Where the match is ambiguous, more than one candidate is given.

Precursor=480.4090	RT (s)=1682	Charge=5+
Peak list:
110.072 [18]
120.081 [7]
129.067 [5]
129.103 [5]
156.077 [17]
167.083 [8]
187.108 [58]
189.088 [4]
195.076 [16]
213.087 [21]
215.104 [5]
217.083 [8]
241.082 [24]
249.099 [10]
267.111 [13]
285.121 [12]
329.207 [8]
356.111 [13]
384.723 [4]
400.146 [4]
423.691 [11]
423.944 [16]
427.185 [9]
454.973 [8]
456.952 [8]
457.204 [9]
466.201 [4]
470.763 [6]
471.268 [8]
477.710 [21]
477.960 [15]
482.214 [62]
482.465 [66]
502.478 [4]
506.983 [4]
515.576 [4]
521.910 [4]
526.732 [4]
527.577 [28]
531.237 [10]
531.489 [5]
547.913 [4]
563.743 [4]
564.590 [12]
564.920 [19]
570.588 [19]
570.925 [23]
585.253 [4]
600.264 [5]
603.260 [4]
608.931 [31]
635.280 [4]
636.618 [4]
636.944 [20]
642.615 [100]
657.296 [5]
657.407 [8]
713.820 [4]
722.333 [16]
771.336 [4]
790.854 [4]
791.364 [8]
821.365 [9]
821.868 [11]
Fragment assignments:
mz,ion
156.077,y1 +H
285.121,y2 +E
400.146,y3 +D
657.296,y5 +EK
722.333,y12(2+)
790.854,y13(2+) +H
527.577,y13(3+)
570.588,y14(3+) +E
608.931,y15(3+) +D
642.615,y16(3+) +T
267.111,y2-H2O
713.820,y12-NH3(2+)
241.082,b2-H2O
356.111,b3-H2O
110.072,immonium H
120.081,immonium F
570.925,y14(3+) 13C
Peptide: EEDVTDEHGEREPFAEKDEH
Certainty: fairly confident, 90%
Mods: none
Calculated monoisotopic mass: 2396.9993 Da
Share of listed intensity explained: 38%
Bonds covered: 9 of 19
Organism: Homo sapiens
Order not fixed by the main ion series: E1-V4, G9-A15, E16-K17

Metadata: In terms of species, the sample is from Homo sapiens. These are HCD spectra.